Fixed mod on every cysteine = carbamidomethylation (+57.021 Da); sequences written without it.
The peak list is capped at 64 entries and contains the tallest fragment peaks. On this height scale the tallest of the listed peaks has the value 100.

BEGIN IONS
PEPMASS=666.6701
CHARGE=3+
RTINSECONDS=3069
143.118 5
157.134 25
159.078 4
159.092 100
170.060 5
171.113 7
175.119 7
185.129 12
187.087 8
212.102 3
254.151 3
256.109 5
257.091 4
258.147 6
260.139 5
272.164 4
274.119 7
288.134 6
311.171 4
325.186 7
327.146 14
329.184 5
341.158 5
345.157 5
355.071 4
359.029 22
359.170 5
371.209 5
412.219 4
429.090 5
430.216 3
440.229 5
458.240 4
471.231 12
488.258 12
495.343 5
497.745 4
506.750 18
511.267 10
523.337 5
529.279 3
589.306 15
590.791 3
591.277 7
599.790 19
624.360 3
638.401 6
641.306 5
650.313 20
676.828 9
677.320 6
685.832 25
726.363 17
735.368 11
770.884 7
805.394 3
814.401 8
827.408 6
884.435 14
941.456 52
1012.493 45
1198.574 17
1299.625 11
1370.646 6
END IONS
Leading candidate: ALWSAVATWAGGTHTGANAR
Posterior probability: 0.99
Other possibilities: none
Modifications: none; Molecular formula: C88H132N28O26; Theoretical neutral mass: 1996.9868 Da; Error: +0.9 ppm; Measured neutral mass: 1996.988 Da; Residues whose order the peaks leave open: A1-L2, G16-A19
Marked peaks: 143.118 -> int. AV-CO, 157.134 -> a2, 159.078 -> int. SA, 159.092 -> imm W, 171.113 -> int. AV, 175.119 -> y1, 185.129 -> b2, 256.109 -> int. WS-H2O, 258.147 -> int. SAV, 260.139 -> int. TW-CO, 274.119 -> int. WS, 288.134 -> int. TW, 327.146 -> int. WSA-H2O, 329.184 -> int. SAVA, 345.157 -> int. WSA, 359.170 -> int. ATW, 371.209 -> b3, 440.229 -> b4-H2O, 458.240 -> b4, 471.231 -> y10(2+), 488.258 -> y5, 497.745 -> y11-H2O(2+), 506.750 -> y11(2+), 511.267 -> b5-H2O, 529.279 -> b5, 589.306 -> y6, 590.791 -> y12-H2O(2+), 591.277 -> y12-NH3(2+), 599.790 -> y12(2+), 641.306 -> y13-H2O(2+), 650.313 -> y13(2+), 676.828 -> y14-H2O(2+), 677.320 -> y14-NH3(2+), 685.832 -> y14(2+), 726.363 -> y7, 735.368 -> y15(2+), 770.884 -> y16(2+), 805.394 -> y17-H2O(2+), 814.401 -> y17(2+), 827.408 -> y8, 884.435 -> y9, 941.456 -> y10, 1012.493 -> y11, 1198.574 -> y12, 1299.625 -> y13, 1370.646 -> y14

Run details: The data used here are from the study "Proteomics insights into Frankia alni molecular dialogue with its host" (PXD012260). Sample source (organism): Frankia alni ACN14a. Proteomic profiling of the nitrogen-fixing actinobacterium Frankia alni ACN14a to define proteins involved in its molecular dialogue with its actinorhizal plant host. Proteins were subjected to digestion with trypsin. Which instrument? Q Exactive.